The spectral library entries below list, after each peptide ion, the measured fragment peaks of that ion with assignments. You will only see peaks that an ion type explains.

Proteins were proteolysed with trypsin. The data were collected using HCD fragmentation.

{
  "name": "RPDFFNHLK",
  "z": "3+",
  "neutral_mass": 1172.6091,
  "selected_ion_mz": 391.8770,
  "peaks": [[110.0718, 271, "imm(H)"], [112.0879, 37, "imm(R-NH3)"], [120.0814, 1000, "imm(F)"], [129.1028, 208, "y1-H2O+"], [130.0869, 146, "y1-NH3+"], [147.1134, 227, "y1+"], [223.1566, 47, "internal HL-CO"], [251.1514, 87, "internal HL"], [252.1097, 115, "internal NH"], [254.1628, 45, "b2+"], [260.1979, 102, "y2+"], [351.1790, 25, "b3-H2O+"], [365.1955, 41, "internal NHL"], [369.1896, 382, "b3+"], [397.2585, 49, "y3+"], [399.1814, 44, "internal FNH"], [488.2660, 103, "a4+"], [494.2729, 37, "y4-NH3+"], [511.3044, 68, "y4+"], [516.2569, 147, "b4+"], [658.3715, 36, "y5+"], [663.3262, 35, "b5+"], [777.3652, 62, "b6+"]]
}
Reliability: 99%